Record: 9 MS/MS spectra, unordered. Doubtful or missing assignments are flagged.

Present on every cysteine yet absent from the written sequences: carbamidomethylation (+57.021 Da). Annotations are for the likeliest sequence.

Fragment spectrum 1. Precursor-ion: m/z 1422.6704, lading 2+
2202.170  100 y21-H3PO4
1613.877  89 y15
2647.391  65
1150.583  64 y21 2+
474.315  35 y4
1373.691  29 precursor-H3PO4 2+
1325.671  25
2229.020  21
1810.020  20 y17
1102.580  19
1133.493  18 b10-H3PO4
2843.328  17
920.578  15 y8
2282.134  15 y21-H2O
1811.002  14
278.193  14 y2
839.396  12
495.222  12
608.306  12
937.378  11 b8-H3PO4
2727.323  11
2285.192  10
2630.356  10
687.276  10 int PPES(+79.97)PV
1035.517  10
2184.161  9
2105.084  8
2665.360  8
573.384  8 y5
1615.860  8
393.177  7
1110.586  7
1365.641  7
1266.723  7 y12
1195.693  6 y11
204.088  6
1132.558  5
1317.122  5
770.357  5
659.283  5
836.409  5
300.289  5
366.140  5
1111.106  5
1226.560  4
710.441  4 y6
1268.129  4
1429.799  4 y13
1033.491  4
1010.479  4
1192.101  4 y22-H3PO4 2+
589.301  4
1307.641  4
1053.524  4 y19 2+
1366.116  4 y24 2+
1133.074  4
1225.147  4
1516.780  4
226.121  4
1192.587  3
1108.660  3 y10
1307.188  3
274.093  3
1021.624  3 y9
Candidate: ISYT(+79.97)PPES(+79.97)PVPSYASSTPLHVPVPR(+6.02)
Confidence: probable
Not ruled out: nothing close
Theoretical neutral mass: 2843.3280 Da
Explained intensity: 55%
Stretches of unproven order: S2-T4, E7-S8, P9-V10, P11-S12, P18-L19, P22-V23, P24-R25

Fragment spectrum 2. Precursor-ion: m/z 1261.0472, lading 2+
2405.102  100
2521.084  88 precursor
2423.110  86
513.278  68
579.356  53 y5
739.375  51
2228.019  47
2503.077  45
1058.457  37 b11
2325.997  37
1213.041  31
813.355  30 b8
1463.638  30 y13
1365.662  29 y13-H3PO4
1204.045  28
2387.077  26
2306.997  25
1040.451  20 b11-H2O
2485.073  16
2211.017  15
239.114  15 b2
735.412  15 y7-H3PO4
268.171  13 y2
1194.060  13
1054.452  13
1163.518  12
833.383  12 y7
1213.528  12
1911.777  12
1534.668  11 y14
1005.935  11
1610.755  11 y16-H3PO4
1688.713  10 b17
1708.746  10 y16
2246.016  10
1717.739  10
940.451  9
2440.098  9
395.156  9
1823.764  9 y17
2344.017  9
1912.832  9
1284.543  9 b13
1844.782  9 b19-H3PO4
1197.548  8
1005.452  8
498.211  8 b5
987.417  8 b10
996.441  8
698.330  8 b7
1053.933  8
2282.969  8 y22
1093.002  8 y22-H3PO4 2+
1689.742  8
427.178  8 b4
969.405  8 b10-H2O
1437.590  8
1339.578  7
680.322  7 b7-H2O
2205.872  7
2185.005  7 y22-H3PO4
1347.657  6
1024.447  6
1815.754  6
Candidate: HTGMASIDSSAPETTSDSS(+79.97)PTLSR(+6.02)
Confidence: probable
Not ruled out: HTGMASIDSSAPETTSDS(+79.97)SPTLSR(+6.02) - unlikely
The site of the modification is ambiguous.
Theoretical neutral mass: 2520.0783 Da
Explained intensity: 38%
Stretches of unproven order: H1-T2, G3-M4, S6-I7, P12-E13, T14-D17, S18-S19, P20-L22, S23-R24

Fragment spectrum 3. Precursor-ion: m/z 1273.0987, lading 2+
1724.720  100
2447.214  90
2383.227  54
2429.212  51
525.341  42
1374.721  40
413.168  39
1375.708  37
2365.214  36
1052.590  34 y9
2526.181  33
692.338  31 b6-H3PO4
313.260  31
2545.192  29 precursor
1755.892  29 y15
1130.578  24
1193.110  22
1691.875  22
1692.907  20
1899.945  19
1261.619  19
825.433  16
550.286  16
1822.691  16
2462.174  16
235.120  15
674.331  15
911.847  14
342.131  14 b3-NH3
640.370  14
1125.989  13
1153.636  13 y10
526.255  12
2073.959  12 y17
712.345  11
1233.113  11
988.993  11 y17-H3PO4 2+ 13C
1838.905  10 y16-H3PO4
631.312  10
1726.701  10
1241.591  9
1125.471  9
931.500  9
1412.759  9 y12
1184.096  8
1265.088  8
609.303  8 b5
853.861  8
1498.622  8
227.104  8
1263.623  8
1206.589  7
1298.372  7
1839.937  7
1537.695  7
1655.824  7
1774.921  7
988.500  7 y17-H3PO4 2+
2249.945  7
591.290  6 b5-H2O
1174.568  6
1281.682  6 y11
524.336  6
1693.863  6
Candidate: EQTLHT(+79.97)PVM(+15.99)MQTPQLTSTIMR(+6.02)
Confidence: likely
Not ruled out: EQTLHT(+79.97)PVMM(+15.99)QTPQLTSTIMR(+6.02) - unlikely
The site of the modification is ambiguous.

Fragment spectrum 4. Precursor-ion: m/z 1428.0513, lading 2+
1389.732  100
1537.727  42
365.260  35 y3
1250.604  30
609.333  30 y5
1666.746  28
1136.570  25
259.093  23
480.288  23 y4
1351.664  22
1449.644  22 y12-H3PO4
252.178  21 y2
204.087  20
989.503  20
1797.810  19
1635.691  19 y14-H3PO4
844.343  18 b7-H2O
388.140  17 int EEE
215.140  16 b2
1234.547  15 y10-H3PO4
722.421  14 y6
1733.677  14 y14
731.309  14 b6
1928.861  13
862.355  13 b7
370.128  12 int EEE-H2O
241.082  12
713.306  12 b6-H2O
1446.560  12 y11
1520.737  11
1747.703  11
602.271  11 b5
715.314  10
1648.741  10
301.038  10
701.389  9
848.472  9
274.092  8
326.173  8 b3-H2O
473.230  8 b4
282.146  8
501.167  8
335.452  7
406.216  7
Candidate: TLEEEEMMEGETNFS(+79.97)S(+79.97)EIEDLAR(+6.02)
Confidence: probable
Not ruled out: nothing close
Theoretical neutral mass: 2854.0946 Da
Explained intensity: 42%
Stretches of unproven order: T1-L2, M8-E9, G10-T12, N13-E17, A22-R23

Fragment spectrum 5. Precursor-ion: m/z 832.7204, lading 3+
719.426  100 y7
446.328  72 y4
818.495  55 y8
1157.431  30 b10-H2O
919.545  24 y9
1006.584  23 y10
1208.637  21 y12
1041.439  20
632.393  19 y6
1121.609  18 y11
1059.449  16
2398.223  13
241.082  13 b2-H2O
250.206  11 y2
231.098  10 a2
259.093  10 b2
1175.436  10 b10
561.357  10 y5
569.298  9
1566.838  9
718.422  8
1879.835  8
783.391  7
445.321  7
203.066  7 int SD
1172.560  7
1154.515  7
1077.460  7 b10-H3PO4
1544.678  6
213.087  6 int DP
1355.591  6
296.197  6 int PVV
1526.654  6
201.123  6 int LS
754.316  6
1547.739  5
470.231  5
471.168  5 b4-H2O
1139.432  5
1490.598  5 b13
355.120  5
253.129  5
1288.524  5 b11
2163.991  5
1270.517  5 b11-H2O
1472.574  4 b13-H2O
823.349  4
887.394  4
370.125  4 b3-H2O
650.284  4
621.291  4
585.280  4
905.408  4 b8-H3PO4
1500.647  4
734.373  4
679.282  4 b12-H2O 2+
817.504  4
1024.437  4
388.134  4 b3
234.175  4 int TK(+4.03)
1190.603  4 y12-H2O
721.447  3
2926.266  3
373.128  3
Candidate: EEETK(+4.03)TS(+79.97)NGDLSDSTVSADPVVK(+4.03)
Confidence: possible
Not ruled out: EEETK(+4.03)T(+79.97)SNGDLSDSTVSADPVVK(+4.03) - unlikely; EEET(+79.97)K(+4.03)TSNGDLSDSTVSADPVVK(+4.03) - unlikely
The site of the modification is ambiguous.

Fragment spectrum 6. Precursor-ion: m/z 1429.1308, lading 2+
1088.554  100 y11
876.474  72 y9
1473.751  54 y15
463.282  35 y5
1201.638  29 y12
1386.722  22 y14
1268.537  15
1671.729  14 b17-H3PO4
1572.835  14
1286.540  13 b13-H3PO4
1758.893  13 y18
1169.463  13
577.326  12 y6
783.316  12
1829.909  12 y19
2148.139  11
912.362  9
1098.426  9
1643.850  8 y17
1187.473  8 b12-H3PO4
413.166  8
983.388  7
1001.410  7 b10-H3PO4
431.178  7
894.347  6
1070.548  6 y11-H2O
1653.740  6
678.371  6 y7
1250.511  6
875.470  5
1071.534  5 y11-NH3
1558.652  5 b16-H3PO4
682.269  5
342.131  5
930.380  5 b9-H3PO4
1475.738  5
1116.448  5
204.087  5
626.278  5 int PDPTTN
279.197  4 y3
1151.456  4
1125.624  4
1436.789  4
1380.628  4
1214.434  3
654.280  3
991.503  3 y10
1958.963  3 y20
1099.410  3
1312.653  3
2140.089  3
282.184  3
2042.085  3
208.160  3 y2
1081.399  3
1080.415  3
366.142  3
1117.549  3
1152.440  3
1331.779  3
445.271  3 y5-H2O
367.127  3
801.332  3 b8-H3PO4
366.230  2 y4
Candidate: EEGSLS(+79.97)DTEADAVSGQLPDPTTNPSAGK(+4.03)
Confidence: possible
Not ruled out: EEGS(+79.97)LSDTEADAVSGQLPDPTTNPSAGK(+4.03) - possible; EEGSLSDT(+79.97)EADAVSGQLPDPTTNPSAGK(+4.03) - unlikely
The site of the modification is ambiguous.

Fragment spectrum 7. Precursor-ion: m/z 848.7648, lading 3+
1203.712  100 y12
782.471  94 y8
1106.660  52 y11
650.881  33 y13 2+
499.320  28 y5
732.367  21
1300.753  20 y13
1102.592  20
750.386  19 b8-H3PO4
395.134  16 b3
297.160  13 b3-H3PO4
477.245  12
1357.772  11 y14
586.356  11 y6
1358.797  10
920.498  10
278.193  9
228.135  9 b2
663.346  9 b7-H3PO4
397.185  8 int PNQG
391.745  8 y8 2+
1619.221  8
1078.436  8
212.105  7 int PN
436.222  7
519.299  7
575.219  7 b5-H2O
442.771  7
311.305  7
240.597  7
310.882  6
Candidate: NLS(+79.97)PTPASPNQGPPPQVPVSPGPPK(+4.03)
Confidence: probable
Not ruled out: nothing close
Theoretical neutral mass: 2543.2723 Da
Explained intensity: 76%
Stretches of unproven order: N1-L2, P4-Q11, P15-V17, P18-V19, P21-K25

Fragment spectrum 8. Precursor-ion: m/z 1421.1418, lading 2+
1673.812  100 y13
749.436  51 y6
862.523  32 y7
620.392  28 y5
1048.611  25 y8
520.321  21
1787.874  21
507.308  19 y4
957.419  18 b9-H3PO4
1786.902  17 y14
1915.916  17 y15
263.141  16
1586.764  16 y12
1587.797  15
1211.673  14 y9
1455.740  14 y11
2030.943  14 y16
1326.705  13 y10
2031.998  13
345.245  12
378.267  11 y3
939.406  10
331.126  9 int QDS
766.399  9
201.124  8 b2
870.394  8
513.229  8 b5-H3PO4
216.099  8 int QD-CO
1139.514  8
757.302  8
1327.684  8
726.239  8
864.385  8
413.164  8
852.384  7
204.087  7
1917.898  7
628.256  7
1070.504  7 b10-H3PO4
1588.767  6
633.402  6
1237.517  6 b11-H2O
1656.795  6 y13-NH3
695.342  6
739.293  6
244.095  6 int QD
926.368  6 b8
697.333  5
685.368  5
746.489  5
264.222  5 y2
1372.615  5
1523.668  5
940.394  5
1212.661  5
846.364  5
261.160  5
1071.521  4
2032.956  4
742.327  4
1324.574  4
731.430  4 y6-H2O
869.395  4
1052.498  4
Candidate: SIS(+79.97)QDSLDELSMEDYWIELENIK(+4.03)
Confidence: likely
Not ruled out: SISQDS(+79.97)LDELSMEDYWIELENIK(+4.03) - unlikely
The site of the modification is ambiguous.

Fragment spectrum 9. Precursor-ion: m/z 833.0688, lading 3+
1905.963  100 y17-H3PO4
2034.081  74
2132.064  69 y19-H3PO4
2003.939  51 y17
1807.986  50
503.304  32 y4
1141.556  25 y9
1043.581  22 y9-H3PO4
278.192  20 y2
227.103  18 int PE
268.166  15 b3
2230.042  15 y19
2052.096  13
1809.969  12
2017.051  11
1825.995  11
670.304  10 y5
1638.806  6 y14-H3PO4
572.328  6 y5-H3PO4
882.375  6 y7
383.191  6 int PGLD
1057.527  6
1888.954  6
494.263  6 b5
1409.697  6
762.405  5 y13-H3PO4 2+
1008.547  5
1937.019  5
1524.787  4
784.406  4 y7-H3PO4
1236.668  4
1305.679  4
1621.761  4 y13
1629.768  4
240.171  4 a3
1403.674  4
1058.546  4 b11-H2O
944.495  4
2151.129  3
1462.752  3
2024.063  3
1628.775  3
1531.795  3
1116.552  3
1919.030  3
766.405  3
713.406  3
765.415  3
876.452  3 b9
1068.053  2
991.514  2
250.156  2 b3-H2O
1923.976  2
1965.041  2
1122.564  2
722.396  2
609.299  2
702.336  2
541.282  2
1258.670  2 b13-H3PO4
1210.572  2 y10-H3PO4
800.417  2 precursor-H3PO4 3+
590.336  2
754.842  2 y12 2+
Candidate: APVPEPGLDLSLS(+79.97)PR(+6.02)PDS(+79.97)PQPR(+6.02)
Confidence: probable
Not ruled out: APVPEPGLDLS(+79.97)LSPR(+6.02)PDS(+79.97)PQPR(+6.02) - unlikely
The site of the modification is ambiguous.
Theoretical neutral mass: 2496.1854 Da
Explained intensity: 62%
Stretches of unproven order: A1-V3, P4-E5, P6-D9, S11-S13, P14-R15, P16-D17, P19-Q20, P21-R22

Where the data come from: The sample was obtained from Homo sapiens. Peptides were generated by digestion with trypsin. The spectra were recorded on Q Exactive HF-X. Processing: isotope clusters collapsed and converted to charge 1; other peaks left as measured.